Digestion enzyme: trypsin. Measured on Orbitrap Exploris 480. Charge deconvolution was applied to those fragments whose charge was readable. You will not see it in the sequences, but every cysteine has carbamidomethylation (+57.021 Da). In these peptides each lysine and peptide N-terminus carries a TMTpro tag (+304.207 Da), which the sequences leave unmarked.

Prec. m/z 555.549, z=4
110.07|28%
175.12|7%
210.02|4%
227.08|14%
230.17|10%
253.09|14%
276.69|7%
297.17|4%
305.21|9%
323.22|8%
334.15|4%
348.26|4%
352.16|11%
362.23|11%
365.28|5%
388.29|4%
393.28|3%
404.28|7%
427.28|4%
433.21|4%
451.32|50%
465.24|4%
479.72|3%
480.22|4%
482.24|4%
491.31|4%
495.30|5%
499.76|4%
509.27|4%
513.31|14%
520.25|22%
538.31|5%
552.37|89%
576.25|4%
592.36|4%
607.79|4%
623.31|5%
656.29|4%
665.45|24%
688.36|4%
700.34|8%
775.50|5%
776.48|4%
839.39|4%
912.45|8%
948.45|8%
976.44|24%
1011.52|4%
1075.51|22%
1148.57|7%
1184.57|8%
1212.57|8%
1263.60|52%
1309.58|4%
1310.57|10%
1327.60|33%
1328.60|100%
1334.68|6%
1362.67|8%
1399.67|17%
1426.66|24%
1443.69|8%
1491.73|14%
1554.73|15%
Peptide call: GM(ox)NESHVHDVQITK - 99%
Monoisotopic mass: 2218.1661 Da; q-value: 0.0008; Precursor neutral mass: 2218.167 Da; Termini: one end was not made by the enzyme
What each peak is:
110.07 Imm-H
253.09 int(HD)
276.69 y2++
305.21 tag ion
352.16 int(VHD)
362.23 b1+
451.32 y1+
465.24 y13++++
479.72 b6-H2O++
480.22 int(HDVQ)
495.30 y6-H2O++
509.27 b2+
552.37 y2+
623.31 b3+
665.45 y3+
688.36 b4-CH4SO+
775.50 y4-H2O+
776.48 y4-NH3+
839.39 b5+
912.45 b6-CH4SO+
948.45 a6+
976.44 b6+
1011.52 b7-CH4SO+
1075.51 b7+
1148.57 b8-CH4SO+
1184.57 a8+
1212.57 b8+
1263.60 b9-CH4SO+
1309.58 b9-H2O+
1310.57 b9-NH3+
1327.60 b9+
1362.67 b10-CH4SO+
1426.66 b10+
1554.73 b11+